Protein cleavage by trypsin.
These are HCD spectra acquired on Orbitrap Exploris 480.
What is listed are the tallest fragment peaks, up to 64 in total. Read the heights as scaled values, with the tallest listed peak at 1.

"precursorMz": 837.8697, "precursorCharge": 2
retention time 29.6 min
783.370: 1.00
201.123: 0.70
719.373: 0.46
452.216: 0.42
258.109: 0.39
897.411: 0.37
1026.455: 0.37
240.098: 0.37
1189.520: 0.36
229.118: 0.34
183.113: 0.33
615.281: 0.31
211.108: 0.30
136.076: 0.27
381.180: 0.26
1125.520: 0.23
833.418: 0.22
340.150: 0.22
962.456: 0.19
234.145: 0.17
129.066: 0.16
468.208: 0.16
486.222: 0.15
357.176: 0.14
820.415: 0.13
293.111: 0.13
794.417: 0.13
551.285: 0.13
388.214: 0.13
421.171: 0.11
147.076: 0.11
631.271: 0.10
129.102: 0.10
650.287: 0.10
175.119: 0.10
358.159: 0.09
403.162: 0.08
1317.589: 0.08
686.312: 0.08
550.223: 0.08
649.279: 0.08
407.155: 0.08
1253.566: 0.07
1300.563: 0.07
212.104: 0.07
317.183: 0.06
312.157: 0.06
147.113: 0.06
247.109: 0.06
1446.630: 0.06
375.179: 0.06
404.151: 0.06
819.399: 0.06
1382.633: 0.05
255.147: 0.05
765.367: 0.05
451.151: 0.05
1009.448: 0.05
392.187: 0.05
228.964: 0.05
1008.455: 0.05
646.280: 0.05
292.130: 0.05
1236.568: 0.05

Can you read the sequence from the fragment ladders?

Neutral mass 1673.725 Da (precursor m/z 837.8697, 2+).

y series from the C-terminal end, starting value H2O + H+ (19.018):
y1 147.113: +128.095 = K
y2 234.145: +87.032 = S
y3 381.180: +147.035 = M(+15.99)
y4 452.216: +71.036 = A
y5 615.281: +163.065 = Y
y6 686.312: +71.031 = A
y7 783.370: +97.058 = P
y8 897.411: +114.041 = N
y9 1026.455: +129.044 = E
y10 1189.520: +163.065 = Y
y11 1317.589: +128.069 = Q
y12 1446.630: +129.041 = E
The gap from the last y ion to the whole peptide (MH+) is 228.10, which corresponds to a gap consistent with D + L/I, or E + V, or M + P, or N + N

We read the b series from the N-terminus, starting from a proton (1.007):
b2 229.118: +228.111 = a gap consistent with D + L/I, or E + V, or M + P
b3 358.159: +129.041 = E
b4 486.222: +128.063 = Q
b5 649.279: +163.057 = Y

The steps fix [228.111 Da]EQYENPAYAM[+15.9949]SK, where a mass stands for residues that they leave open.

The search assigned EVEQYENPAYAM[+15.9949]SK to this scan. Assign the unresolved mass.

228.111 = EV (calculated 228.111)
Total: 1673.724 Da calculated, 1673.725 Da from the precursor.

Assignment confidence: 99%
Assigned peaks:
783.37,y7
201.12,a2
719.37,y7-CH4SO
452.22,y4
258.11,int. EQ
897.41,y8
1026.46,y9
240.10,int. EQ-H2O
1189.52,y10
229.12,b2
615.28,y5
211.11,b2-H2O
136.08,immonium Y
381.18,y3
1125.52,y10-CH4SO
833.42,y8-CH4SO
340.15,b3-H2O
962.46,y9-CH4SO
234.15,y2
468.21,b4-H2O
486.22,b4
357.18,int. VEQ
293.11,int. YE
551.29,y5-CH4SO
421.17,int. EQY
631.27,b5-H2O
129.10,y1-H2O
650.29,y11-H2O++
358.16,b3
403.16,int. EQY-H2O
1317.59,y11
686.31,y6
649.28,b5
407.16,int. YEN
1300.56,y11-NH3
212.10,int. NP
317.18,y3-CH4SO
147.11,y1
1446.63,y12
765.37,y7-H2O
392.19,y7++
1008.46,y9-H2O
292.13,int. QY